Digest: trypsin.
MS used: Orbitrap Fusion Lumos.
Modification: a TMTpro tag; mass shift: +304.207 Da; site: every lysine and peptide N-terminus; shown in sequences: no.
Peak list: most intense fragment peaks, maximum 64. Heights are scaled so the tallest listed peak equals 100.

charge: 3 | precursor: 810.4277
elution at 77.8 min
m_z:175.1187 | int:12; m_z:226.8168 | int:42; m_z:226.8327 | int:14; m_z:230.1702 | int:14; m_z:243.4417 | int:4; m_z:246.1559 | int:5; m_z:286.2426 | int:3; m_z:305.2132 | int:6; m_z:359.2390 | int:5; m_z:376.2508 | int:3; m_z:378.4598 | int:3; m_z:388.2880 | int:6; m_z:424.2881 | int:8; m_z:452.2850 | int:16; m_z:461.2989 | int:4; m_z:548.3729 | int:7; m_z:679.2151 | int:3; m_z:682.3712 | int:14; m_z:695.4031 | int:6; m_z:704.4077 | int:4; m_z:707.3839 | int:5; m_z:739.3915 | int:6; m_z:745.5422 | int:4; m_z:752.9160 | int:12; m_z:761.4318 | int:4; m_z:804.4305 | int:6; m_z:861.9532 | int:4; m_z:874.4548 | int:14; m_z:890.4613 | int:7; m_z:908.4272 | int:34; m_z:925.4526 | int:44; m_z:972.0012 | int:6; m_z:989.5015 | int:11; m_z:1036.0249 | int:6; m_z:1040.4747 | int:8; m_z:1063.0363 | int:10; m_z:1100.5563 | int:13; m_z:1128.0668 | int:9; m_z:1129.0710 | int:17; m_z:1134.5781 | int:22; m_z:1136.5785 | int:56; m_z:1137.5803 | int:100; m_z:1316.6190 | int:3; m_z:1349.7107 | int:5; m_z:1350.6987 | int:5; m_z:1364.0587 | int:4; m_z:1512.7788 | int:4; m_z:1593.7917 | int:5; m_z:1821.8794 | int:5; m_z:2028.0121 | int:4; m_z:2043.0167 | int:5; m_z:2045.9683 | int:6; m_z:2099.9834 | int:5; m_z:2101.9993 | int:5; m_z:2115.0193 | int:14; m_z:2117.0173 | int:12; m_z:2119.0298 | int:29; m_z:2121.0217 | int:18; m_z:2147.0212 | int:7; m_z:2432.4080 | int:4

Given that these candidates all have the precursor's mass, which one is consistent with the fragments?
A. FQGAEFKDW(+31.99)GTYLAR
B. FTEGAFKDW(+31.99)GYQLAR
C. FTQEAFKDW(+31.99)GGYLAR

(B)
The number of matched b and y ions is 7 for A, 17 for B and 7 for C.

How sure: 0.90
Peaks accounted for: y1 = 175.1187, y2 = 246.1559, cleaved tag = 305.2132, y3 = 359.2390, a1 = 424.2881, b1 = 452.2850, b3 = 682.3712, b7^2 = 695.4031, y6 = 707.3839, b4 = 739.3915, b8^2 = 752.9160, p-H2O^3 = 804.4305, b9^2 = 861.9532, y12^2 = 874.4548, b10^2 = 890.4613, y7-NH3 = 908.4272, y7 = 925.4526, b11^2 = 972.0012, y14^2 = 989.5015, b12^2 = 1036.0249, y8 = 1040.4747